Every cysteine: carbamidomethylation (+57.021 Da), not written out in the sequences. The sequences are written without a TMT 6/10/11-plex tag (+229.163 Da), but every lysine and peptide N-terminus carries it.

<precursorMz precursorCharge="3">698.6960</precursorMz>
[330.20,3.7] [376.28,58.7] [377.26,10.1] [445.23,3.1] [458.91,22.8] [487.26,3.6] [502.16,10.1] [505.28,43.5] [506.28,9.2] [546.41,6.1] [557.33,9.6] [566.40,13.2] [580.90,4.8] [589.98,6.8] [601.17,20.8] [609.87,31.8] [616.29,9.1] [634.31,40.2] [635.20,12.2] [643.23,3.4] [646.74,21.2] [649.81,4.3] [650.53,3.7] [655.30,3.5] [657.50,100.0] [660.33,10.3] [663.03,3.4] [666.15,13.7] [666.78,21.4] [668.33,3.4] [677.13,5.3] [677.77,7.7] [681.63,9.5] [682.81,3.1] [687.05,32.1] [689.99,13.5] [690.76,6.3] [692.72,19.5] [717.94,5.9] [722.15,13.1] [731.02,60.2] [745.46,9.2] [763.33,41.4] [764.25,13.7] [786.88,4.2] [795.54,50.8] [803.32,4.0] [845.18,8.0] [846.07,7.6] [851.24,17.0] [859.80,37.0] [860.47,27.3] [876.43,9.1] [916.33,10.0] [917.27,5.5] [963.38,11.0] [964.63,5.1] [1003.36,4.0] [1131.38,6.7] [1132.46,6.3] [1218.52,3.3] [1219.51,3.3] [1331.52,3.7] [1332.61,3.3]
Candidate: TNSQGQASQSLEEEK
Probability correct: 0.99
Mods: only the fixed ones
Elemental formula: C80[13C]8H146N22[15N]2O34
Theoretical neutral mass: 2093.0642 Da
Explained intensity: 73%
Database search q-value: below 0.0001
Neutral mass: 2093.066 Da
Residues whose order the peaks leave open: T1-N2, S3-Q4, G5-A7
Interpreted peaks: 376.28 is y1 +K | 505.28 is y2 +E | 634.31 is y3 +E | 763.33 is y4 +E | 876.43 is y5 +L | 963.38 is y6 +S | 546.41 is y7++ +Q | 589.98 is y8++ +S | 717.94 is y11++ +GQA | 445.23 is b2 +TN | 660.33 is b4 +SQ | 916.33 is b7 +GQA | 458.91 is b7++ | 1003.36 is b8 +S | 502.16 is b8++ | 1131.38 is b9 +Q | 566.40 is b9++ | 1218.52 is b10 +S | 609.87 is b10++ | 1331.52 is b11 +L | 666.78 is b11++ | 731.02 is b12++ +E | 795.54 is b13++ +E | 859.80 is b14++ +E | 487.26 is y2-H2O | 580.90 is y8-H2O++ | 643.23 is b4-NH3 | 557.33 is b9-H2O++ | 657.50 is b11-H2O++ | 616.29 is y3-H2O or y9-H2O++ | 692.72 is precursor-H2O+++ | 377.26 is y1 isotope | 506.28 is y2 isotope | 635.20 is y3 isotope | 764.25 is y4 isotope | 917.27 is b7 isotope | 1332.61 is b11 isotope

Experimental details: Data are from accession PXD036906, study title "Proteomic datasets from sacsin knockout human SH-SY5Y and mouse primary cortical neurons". Source organism: Mus musculus. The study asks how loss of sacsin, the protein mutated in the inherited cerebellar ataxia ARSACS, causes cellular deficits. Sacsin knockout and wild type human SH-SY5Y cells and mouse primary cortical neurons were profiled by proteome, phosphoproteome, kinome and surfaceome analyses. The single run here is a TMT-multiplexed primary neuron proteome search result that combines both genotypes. The digestion used trypsin. Fragmentation was carried out by CID. The fragment scans are low resolution (about ±0.5 m/z).